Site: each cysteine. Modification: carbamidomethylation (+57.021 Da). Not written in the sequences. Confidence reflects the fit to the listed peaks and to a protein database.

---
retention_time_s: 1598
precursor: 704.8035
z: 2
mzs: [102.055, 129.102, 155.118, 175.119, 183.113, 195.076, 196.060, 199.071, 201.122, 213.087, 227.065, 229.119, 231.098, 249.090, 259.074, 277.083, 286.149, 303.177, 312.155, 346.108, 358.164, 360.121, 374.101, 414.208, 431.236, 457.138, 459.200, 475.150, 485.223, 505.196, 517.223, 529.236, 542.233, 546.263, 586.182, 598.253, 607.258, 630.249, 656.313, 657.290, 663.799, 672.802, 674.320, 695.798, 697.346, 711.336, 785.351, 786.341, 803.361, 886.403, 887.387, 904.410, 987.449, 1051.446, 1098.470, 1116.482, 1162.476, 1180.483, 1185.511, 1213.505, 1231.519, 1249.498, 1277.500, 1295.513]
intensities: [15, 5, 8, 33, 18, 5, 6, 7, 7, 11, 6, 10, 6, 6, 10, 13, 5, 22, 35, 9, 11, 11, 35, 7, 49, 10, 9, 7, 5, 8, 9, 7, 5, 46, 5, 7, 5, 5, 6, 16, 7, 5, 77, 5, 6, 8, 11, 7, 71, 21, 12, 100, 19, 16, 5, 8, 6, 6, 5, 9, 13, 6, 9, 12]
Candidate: (fo)-LSEM(ox)TEQDQQR
Estimated confidence: 45%
Alternative assignments: LS(fo)EM(ox)TEQDQQR (45%)
These differ only in where the modification sits.
Observed mass: 1407.592 Da
Ions assigned (top candidate):
E immonium: 102.055
y1+: 175.119
a2+: 201.122
internal TE-H2O: 213.087
b2+: 229.119
internal TE: 231.098
internal M(ox)T: 249.090
internal EM(ox)-H2O: 259.074
internal EM(ox): 277.083
y2-NH3+: 286.149
y2+: 303.177
b3+: 358.164
y3-NH3+: 414.208
y3+: 431.236
b4+: 505.196
y8-H2O++: 517.223
y4-NH3+: 529.236
y4+: 546.263
y5-H2O+: 656.313
y5-NH3+: 657.290
parent-CH4SO++: 672.802
y5+: 674.320
parent-H2O++: 695.798
y6-H2O+: 785.351
y6-NH3+: 786.341
y6+: 803.361
y7-H2O+: 886.403
y7-NH3+: 887.387
y7+: 904.410
y8-CH4SO+: 987.449
y8+: 1051.446
y9-H2O+: 1162.476
y9+: 1180.483

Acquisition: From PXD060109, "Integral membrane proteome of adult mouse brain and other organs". The specimen is from Mus musculus. The sample: genotype: wild type; material: heart; extract: integral membrane fraction (carbonate-extracted); time: adult. Digestion of the proteins employed trypsin.